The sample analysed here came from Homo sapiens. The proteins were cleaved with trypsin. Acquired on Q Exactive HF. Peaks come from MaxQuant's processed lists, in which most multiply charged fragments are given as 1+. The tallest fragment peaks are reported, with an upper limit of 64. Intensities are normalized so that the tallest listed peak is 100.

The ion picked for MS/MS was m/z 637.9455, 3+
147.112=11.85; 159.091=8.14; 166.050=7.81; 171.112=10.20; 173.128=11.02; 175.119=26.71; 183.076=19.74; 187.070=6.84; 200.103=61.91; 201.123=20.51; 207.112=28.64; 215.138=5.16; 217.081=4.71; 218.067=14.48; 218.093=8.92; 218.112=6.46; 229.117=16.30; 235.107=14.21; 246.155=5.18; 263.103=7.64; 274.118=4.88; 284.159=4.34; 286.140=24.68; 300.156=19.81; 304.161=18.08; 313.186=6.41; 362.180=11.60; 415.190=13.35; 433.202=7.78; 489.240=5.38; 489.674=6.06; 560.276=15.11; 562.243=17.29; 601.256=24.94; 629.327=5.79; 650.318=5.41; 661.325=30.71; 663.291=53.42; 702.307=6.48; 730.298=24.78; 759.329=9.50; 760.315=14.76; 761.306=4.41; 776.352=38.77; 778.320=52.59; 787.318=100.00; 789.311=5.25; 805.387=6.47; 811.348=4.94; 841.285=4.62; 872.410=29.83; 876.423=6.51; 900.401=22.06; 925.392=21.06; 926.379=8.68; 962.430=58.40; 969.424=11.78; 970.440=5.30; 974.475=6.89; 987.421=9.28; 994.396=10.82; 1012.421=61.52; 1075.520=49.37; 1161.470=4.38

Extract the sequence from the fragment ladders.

Taking the precursor at m/z 637.9455 with its charge of 3+, we get a neutral mass of 1910.815 Da.

y ladder, read from the C-terminal end, beginning with water plus a proton (19.018):
y1 175.119: +156.101 = R
y2 304.161: +129.042 = E
y3 433.202: +129.041 = E
y4 562.243: +129.041 = E
y5 663.291: +101.048 = T
y6 778.320: +115.029 = D
y7 925.392: +147.072 = F
y8 1012.421: +87.029 = S
Taking the last y ion from MH+ leaves 899.40 = a gap that this step does not resolve

The b series is read from the N-terminus and starts from a proton (1.007):
b? 415.190: +414.183 = a gap that this step does not resolve
b? 601.256: +186.066 = possibly W, or A + D, or E + G
b? 730.298: +129.042 = E
b? 787.318: +57.020 = G
b? 900.401: +113.083 = L/I

Putting the steps together: (414.183 Da)(186.066 Da)EGLSFDTEEER. This is not a full sequence. L = Leu or Ile.

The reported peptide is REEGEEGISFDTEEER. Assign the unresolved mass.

414.183: REE, 414.186 by calculation
186.066: GE, 186.064 by calculation
Total: 1910.813 Da calculated, 1910.815 Da from the precursor.

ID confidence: 99%
Matched peaks: 175.119: y1 | 304.161: y2 | 433.202: y3 | 562.243: y4 | 663.291: y5 | 778.320: y6 | 925.392: y7 | 1012.421: y8 | 415.190: b3 | 601.256: b5 | 730.298: b6 | 787.318: b7 | 900.401: b8 | 760.315: y6-H2O | 994.396: y8-H2O | 969.424: b9-H2O | 702.307: a6 | 759.329: a7 | 872.410: a8 | 171.112: GI internal | 173.128: IS-CO internal | 187.070: EG internal | 201.123: IS internal | 207.112: SF-CO internal | 217.081: DT internal | 235.107: SF internal | 263.103: FD internal | 300.156: EGI internal